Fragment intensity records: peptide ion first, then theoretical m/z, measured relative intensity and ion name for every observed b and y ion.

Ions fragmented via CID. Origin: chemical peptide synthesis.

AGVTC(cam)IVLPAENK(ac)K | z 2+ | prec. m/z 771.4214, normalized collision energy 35
317.218/1 (y_2)
329.182/1 (b_4)
431.261/3 (y_3)
470.777/1 (y_8 2+)
489.213/3 (b_5)
560.304/3 (y_4)
602.297/10 (b_6)
607.334/1 (y_10 2+)
631.341/1 (y_5)
657.858/8 (y_11 2+)
698.369/1 (b_13 2+)
701.365/24 (b_7)
707.392/1 (y_12 2+)
728.394/100 (y_6)
814.449/45 (b_8)
841.478/44 (y_7)
940.546/32 (y_8)
982.539/2 (b_10)
1053.630/9 (y_9)
1111.582/3 (b_11)
1213.661/6 (y_10)
1225.625/1 (b_12)
1314.709/1 (y_11)
1395.730/3 (b_13)

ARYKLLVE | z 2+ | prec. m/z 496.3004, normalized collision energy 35
148.060/4 (y_1)
228.146/6 (b_2)
247.129/18 (y_2)
373.240/10 (b_6 2+)
391.209/4 (b_3)
422.774/100 (b_7 2+)
473.297/4 (y_4)
519.304/16 (b_4)
632.388/22 (b_5)
745.472/43 (b_6)
764.455/2 (y_6)
844.540/8 (b_7)

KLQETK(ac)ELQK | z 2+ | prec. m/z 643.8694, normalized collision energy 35
242.186/23 (b_2)
275.171/11 (y_2)
344.205/2 (y_5 2+)
370.245/10 (b_3)
388.255/26 (y_3)
394.729/2 (y_6 2+)
450.245/6 (b_7 2+)
499.287/14 (b_4)
506.787/4 (b_8 2+)
517.298/27 (y_4)
523.280/5 (y_8 2+)
570.817/7 (b_9 2+)
579.822/19 (y_9 2+)
600.335/10 (b_5)
687.404/27 (y_5)
770.441/22 (b_6)
788.451/61 (y_6)
899.483/75 (b_7)
917.494/76 (y_7)
1012.567/58 (b_8)
1045.552/97 (y_8)
1140.626/56 (b_9)
1158.636/100 (y_9)

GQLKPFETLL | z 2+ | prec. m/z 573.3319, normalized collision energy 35
186.087/5 (b_2)
245.186/9 (y_2)
299.171/11 (b_3)
346.234/6 (y_3)
427.266/20 (b_4)
451.243/16 (b_8 2+)
475.276/4 (y_4)
507.785/100 (b_9 2+)
544.821/2 (y_9 2+)
671.388/3 (b_6)
719.397/13 (y_6)
800.430/13 (b_7)
847.492/10 (y_7)
901.478/34 (b_8)
960.576/8 (y_8)
1014.562/8 (b_9)

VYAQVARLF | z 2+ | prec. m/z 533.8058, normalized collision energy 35
166.086/12 (y_1)
263.139/46 (b_2)
279.170/27 (y_2)
334.176/20 (b_3)
367.221/2 (y_6 2+)
394.724/32 (b_7 2+)
402.740/17 (y_7 2+)
435.271/34 (y_3)
451.266/43 (b_8 2+)
462.235/26 (b_4)
484.272/9 (y_8 2+)
506.309/91 (y_4)
561.303/39 (b_5)
605.377/49 (y_5)
632.340/18 (b_6)
733.436/35 (y_6)
788.441/52 (b_7)
804.473/100 (y_7)
901.525/45 (b_8)
967.536/3 (y_8)

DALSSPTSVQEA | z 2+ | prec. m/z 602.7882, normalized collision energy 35
187.071/8 (b_2)
219.098/13 (y_2)
300.155/21 (b_3)
347.156/33 (y_3)
387.187/37 (b_4)
446.225/15 (y_4)
474.219/33 (b_5)
533.257/23 (y_5)
571.272/17 (b_6)
634.304/4 (y_6)
672.320/27 (b_7)
731.357/100 (y_7)
759.352/17 (b_8)
818.389/56 (y_8)
858.420/48 (b_9)
905.421/37 (y_9)
986.479/69 (b_10)
1018.505/4 (y_10)
1115.521/4 (b_11)

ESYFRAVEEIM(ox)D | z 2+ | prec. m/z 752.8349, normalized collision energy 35
217.082/3 (b_2)
281.080/35 (y_2)
377.680/1 (b_6 2+)
380.145/1 (b_3)
394.164/21 (y_3)
427.214/3 (b_7 2+)
489.732/1 (y_8 2+)
491.735/3 (b_8 2+)
523.207/11 (y_4)
527.214/3 (b_4)
556.256/8 (b_9 2+)
563.266/4 (y_9 2+)
612.798/14 (b_10 2+)
644.798/6 (y_10 2+)
652.249/28 (y_5)
683.315/13 (b_5)
686.316/100 (b_11 2+)
688.314/3 (y_11 2+)
822.355/7 (y_7)
853.420/54 (b_7)
978.456/6 (y_8)
982.463/45 (b_8)
1111.505/32 (b_9)
1125.525/7 (y_9)
1224.589/68 (b_10)

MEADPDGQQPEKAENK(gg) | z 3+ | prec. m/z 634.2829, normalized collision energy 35
261.090/18 (b_2)
332.127/4 (b_3)
375.199/2 (y_2)
447.154/16 (b_4)
465.238/8 (y_7 2+)
529.267/1 (y_8 2+)
575.278/2 (y_4)
621.807/6 (y_10 2+)
659.234/3 (b_6)
679.321/1 (y_11 2+)
716.256/1 (b_7)
727.847/49 (y_12 2+)
763.825/3 (b_14 2+)
785.361/16 (y_13 2+)
820.879/100 (y_14 2+)
844.314/3 (b_8)
885.400/13 (y_15 2+)
929.469/9 (y_7)
972.373/3 (b_9)

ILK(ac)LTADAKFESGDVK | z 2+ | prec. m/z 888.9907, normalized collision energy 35
361.208/2 (y_3)
397.281/60 (b_3)
418.230/4 (y_4)
434.761/1 (b_8 2+)
455.237/3 (y_8 2+)
490.756/3 (y_9 2+)
498.808/5 (b_9 2+)
505.262/19 (y_5)
510.365/10 (b_4)
572.342/3 (b_10 2+)
583.788/3 (y_11 2+)
611.413/8 (b_5)
634.304/15 (y_6)
636.864/3 (b_11 2+)
680.380/5 (b_12 2+)
682.450/15 (b_6)
690.854/12 (y_13 2+)
708.890/7 (b_13 2+)
766.404/18 (b_14 2+)
775.907/96 (y_14 2+)
781.373/42 (y_7)
797.477/20 (b_7)
815.938/10 (b_15 2+)
832.449/25 (y_15 2+)
868.514/13 (b_8)
909.468/23 (y_8)
980.505/63 (y_9)
996.609/9 (b_9)
1095.532/51 (y_10)
1143.677/13 (b_10)
1166.569/60 (y_11)
1267.616/100 (y_12)
1272.720/26 (b_11)
1359.752/4 (b_12)
1380.701/54 (y_13)
1416.773/2 (b_13)
1531.800/72 (b_14)
1550.806/7 (y_14)
1630.869/16 (b_15)

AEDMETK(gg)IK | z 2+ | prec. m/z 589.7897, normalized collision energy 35
201.087/30 (b_2)
260.197/18 (y_2)
316.114/57 (b_3)
432.236/16 (y_6 2+)
447.154/12 (b_4)
460.195/2 (b_7 2+)
489.750/90 (y_7 2+)
502.335/40 (y_3)
516.737/2 (b_8 2+)
554.271/10 (y_8 2+)
576.197/29 (b_5)
603.382/98 (y_4)
677.245/13 (b_6)
732.425/78 (y_5)
863.466/47 (y_6)
919.383/16 (b_7)
978.492/100 (y_7)
1032.467/55 (b_8)

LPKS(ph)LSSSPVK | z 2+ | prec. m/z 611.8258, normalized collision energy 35
211.144/6 (b_2)
339.239/26 (b_3)
343.234/14 (y_3)
430.266/11 (y_4)
440.712/4 (b_8 2+)
442.710/1 (y_8 2+)
489.239/4 (b_9 2+)
506.237/33 (b_4)
506.757/71 (y_9 2+)
517.298/66 (y_5)
555.284/100 (y_10 2+)
604.330/19 (y_6)
619.321/2 (b_5)
706.354/4 (b_6)
717.414/24 (y_7)
793.386/4 (b_7)
880.418/5 (b_8)
884.412/22 (y_8)
1012.507/12 (y_9)
1076.539/12 (b_10)
1109.560/3 (y_10)

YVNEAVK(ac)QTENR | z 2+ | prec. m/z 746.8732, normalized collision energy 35
263.139/4 (b_2)
289.162/12 (y_2)
377.182/6 (b_3)
418.204/21 (y_3)
487.751/3 (b_8 2+)
494.265/1 (y_8 2+)
506.225/9 (b_4)
519.252/53 (y_4)
558.786/5 (y_9 2+)
577.262/20 (b_5)
615.807/33 (y_10 2+)
647.311/54 (y_5)
659.817/3 (b_11 2+)
665.341/4 (y_11 2+)
676.330/35 (b_6)
817.416/100 (y_6)
846.436/34 (b_7)
916.485/46 (y_7)
974.494/31 (b_8)
987.522/32 (y_8)
1075.542/16 (b_9)
1116.564/10 (y_9)
1204.584/11 (b_10)
1230.607/12 (y_10)
1318.627/8 (b_11)